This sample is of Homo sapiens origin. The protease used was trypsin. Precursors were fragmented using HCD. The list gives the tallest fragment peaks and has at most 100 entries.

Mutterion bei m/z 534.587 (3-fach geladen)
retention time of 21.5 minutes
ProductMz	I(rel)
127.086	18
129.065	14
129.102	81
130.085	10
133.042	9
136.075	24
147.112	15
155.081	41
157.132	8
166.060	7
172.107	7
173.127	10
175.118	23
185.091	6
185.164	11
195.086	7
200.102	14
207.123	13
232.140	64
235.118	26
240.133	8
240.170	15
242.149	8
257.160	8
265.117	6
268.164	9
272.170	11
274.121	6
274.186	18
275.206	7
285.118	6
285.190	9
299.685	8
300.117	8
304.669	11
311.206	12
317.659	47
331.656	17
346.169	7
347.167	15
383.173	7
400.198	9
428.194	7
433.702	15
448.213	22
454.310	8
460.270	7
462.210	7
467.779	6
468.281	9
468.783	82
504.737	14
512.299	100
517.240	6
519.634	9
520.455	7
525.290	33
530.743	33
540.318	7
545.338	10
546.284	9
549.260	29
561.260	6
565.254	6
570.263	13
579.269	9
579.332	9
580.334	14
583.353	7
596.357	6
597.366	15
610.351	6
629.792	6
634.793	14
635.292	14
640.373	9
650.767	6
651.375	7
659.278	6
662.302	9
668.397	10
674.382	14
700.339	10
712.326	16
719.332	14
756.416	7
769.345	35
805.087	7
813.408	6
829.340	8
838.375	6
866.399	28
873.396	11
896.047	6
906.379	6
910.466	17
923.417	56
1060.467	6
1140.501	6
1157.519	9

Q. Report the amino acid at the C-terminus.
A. Arginine, R.

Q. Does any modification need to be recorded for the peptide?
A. The answer is yes: carbamylation on the N-terminus and carbamidomethylation on C3.

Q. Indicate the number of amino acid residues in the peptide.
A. Residue count: 14.

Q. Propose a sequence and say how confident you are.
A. (+43.01)-KIC(+57.02)PHGPGYTTDGR
Chance of being right: 99%
Runners-up: n/a

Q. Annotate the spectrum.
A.
133.04 immonium C(cam)
136.08 immonium Y
172.11 b1
175.12 y1
232.14 y2
268.16 b2-17
285.19 b2
331.66 b5-17^2
347.17 y3
428.19 b3-17
433.70 y8^2
448.21 y4
462.21 y9^2
530.74 y10^2
549.26 y5
570.26 y11-18^2
579.27 y11^2
650.77 y12-17^2
659.28 y12^2
662.30 b5-17
712.33 y6
719.33 b6-17
769.35 y7
866.40 y8
873.40 b8-17
906.38 y9-17
923.42 y9
1060.47 y10
1140.50 y11-17
1157.52 y11

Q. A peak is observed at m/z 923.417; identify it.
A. You are looking at y9 at m/z 923.417, which corresponds to the last 9 residues (GPGYTTDGR), charge 1+.

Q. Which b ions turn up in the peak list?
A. b1 and b2.

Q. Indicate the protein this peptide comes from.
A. Fibrillin-2 (FBN2, P35556), residues 2435 to 2448.